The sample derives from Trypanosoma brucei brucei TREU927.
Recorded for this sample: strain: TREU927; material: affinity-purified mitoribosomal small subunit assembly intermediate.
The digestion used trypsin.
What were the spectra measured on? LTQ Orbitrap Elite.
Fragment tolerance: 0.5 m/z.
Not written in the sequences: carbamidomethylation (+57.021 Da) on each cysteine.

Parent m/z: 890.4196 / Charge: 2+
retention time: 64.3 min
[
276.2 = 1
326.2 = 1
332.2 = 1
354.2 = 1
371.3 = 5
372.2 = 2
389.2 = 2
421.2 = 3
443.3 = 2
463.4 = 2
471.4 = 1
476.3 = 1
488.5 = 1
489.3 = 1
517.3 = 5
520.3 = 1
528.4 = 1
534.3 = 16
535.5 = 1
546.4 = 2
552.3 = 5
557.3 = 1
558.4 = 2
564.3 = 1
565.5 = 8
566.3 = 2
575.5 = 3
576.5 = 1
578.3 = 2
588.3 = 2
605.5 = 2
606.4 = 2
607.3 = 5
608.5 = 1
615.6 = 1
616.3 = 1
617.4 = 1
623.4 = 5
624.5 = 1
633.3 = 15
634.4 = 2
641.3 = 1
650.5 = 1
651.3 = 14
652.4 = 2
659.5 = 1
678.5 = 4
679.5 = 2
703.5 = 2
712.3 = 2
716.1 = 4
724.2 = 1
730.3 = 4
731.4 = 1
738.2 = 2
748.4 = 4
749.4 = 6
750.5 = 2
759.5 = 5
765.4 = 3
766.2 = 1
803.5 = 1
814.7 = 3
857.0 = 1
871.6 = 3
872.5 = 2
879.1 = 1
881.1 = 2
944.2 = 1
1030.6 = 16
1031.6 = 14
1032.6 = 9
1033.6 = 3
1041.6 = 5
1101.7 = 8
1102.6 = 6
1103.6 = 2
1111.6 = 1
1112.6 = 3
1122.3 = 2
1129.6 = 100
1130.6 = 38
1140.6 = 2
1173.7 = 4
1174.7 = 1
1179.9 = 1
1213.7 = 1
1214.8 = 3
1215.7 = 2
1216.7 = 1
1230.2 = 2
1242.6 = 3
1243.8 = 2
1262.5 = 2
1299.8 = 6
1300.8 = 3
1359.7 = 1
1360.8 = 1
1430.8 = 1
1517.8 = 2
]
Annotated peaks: y3 +CNK (421.2), y4 +W (607.3), y5 +A (678.5), y6 +A (749.4), y9 +PPW (1129.6), y9(2+) (565.5), y10 +L (1242.6), y11 +G (1299.8), y12(2+) +M (716.1), y13 +S (1517.8), y13(2+) (759.5), b6 (651.3), b7 +P (748.4), b11 (1173.7), y9-NH3 (1112.6), b6-H2O (633.3), b7-H2O (730.3), a6 (623.4), y4 iso1 (608.5), b6-H2O iso1 (634.4), b6 iso1 (652.4), y5 iso1 (679.5), y6 iso1 (750.5), y9 iso1 (1130.6), b11 iso1 (1174.7), y10 iso1 (1243.8), y11 iso1 (1300.8)
Peptide call: YVSMGLPPWAAWCNK
Est. probability: 99%
Calculated monoisotopic mass: 1778.8273 Da
Mass error: -1.5 ppm
Cleavages seen: 10 of 14
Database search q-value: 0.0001
From protein: 39S ribosomal protein L28, mitochondrial (Tb06.4F7.280, Q586A2)
Protein's organism: Trypanosoma brucei
Neutral mass: 1778.825 Da
Stretches of unproven order: Y1-V2, P8-W9, C13-K15